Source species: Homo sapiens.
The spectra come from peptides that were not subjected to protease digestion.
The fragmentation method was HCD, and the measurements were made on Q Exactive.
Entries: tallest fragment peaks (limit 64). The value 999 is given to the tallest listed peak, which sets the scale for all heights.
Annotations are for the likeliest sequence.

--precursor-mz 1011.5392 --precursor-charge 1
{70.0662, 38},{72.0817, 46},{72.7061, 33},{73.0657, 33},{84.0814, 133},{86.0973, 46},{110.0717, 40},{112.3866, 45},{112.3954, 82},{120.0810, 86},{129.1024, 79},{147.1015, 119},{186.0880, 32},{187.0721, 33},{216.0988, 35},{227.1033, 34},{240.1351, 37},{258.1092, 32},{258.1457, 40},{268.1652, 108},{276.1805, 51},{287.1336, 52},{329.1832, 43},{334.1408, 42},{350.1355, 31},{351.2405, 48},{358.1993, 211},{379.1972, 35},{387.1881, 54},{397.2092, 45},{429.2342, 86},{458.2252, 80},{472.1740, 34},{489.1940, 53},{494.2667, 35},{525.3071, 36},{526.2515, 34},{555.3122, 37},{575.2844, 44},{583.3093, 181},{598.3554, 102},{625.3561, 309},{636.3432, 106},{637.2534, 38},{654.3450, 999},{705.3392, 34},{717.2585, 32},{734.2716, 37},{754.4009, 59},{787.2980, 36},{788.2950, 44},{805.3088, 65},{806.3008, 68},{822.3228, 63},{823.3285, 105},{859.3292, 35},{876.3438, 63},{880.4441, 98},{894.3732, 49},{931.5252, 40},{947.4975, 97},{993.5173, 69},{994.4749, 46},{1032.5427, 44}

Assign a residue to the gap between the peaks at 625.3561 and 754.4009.
The observed gap, 129.0448, agrees with the residue mass of glutamate (E), 129.0426.

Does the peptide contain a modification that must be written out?
No, none.

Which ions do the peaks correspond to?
{"y3": 358.1993, "y4": 429.2342, "y6": 625.3561, "y7": 754.4009, "b2": 258.1457, "b3": 387.1881, "b5": 583.3093, "b6": 654.3450, "b8": 880.4441, "b6-H2O": 636.3432, "a5": 555.3122, "precursor-H2O": 993.5173, "internal EP": 227.1033, "internal PVA": 268.1652, "internal EPVA": 397.2092, "imm. P": 70.0662, "imm. V": 72.0817, "imm. K-NH3": 84.0814, "imm. L/I": 86.0973}

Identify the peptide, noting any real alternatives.
  KEEPVAPEL, probability 0.99

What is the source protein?
Zinc finger protein 653 (ZNF653, Q96CK0), residues 403 to 411.

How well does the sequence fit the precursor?
Using the theoretical m/z of 1011.5357, one obtains an error of +3.5 ppm.

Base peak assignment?
That peak, m/z 654.3450, is b6: the first 6 residues (KEEPVA), charge 1+.